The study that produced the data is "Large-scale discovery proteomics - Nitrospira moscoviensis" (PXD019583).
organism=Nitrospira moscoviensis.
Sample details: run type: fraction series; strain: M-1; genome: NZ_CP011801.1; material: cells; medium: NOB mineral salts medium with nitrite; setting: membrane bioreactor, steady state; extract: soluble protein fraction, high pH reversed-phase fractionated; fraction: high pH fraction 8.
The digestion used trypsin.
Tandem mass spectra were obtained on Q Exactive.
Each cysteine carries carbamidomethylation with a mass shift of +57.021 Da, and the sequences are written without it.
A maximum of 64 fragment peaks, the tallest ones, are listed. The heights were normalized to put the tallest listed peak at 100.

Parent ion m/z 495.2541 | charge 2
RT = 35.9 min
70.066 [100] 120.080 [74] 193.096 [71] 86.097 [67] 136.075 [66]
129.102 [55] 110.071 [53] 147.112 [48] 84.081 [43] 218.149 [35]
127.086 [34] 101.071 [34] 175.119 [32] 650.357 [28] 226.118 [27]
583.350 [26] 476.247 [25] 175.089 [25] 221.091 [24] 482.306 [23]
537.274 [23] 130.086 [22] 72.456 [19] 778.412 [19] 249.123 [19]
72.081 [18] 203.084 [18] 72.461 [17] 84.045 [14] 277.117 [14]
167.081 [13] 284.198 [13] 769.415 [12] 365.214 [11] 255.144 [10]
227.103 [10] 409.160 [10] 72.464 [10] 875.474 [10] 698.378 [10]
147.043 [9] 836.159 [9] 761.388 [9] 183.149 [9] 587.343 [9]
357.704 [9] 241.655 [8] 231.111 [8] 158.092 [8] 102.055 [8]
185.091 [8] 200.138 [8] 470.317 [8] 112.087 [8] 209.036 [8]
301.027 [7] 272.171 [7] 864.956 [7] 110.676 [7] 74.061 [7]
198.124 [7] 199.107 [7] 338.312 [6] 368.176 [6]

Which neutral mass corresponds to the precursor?
988.494 Da, found by subtracting 1.00728 from the m/z and multiplying the difference by 2.

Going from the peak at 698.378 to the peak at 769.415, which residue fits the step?
gap=71.037; residue=alanine (A); residue mass=71.037

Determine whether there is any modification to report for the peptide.
No modification to report.

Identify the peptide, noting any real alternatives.
GYADTPLPR
Match confidence: almost certain

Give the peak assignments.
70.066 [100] [imm(P)] 120.080 [74] [n/a] 193.096 [71] [a2] 86.097 [67] [imm(L/I)] 136.075 [66] [imm(Y)]
129.102 [55] [n/a] 110.071 [53] [n/a] 147.112 [48] [n/a] 84.081 [43] [n/a] 218.149 [35] [n/a]
127.086 [34] [n/a] 101.071 [34] [n/a] 175.119 [32] [y1] 650.357 [28] [n/a] 226.118 [27] [n/a]
583.350 [26] [y5] 476.247 [25] [n/a] 175.089 [25] [n/a] 221.091 [24] [b2] 482.306 [23] [y4]
537.274 [23] [n/a] 130.086 [22] [n/a] 72.456 [19] [n/a] 778.412 [19] [n/a] 249.123 [19] [n/a]
72.081 [18] [n/a] 203.084 [18] [b2-18] 72.461 [17] [n/a] 84.045 [14] [n/a] 277.117 [14] [n/a]
167.081 [13] [n/a] 284.198 [13] [n/a] 769.415 [12] [y7] 365.214 [11] [n/a] 255.144 [10] [y2-17]
227.103 [10] [n/a] 409.160 [10] [n/a] 72.464 [10] [n/a] 875.474 [10] [n/a] 698.378 [10] [y6]
147.043 [9] [n/a] 836.159 [9] [n/a] 761.388 [9] [n/a] 183.149 [9] [n/a] 587.343 [9] [n/a]
357.704 [9] [n/a] 241.655 [8] [y4^2] 231.111 [8] [n/a] 158.092 [8] [y1-17] 102.055 [8] [n/a]
185.091 [8] [n/a] 200.138 [8] [n/a] 470.317 [8] [n/a] 112.087 [8] [imm(R-17)] 209.036 [8] [n/a]
301.027 [7] [n/a] 272.171 [7] [y2] 864.956 [7] [n/a] 110.676 [7] [n/a] 74.061 [7] [imm(T)]
198.124 [7] [n/a] 199.107 [7] [n/a] 338.312 [6] [n/a] 368.176 [6] [n/a]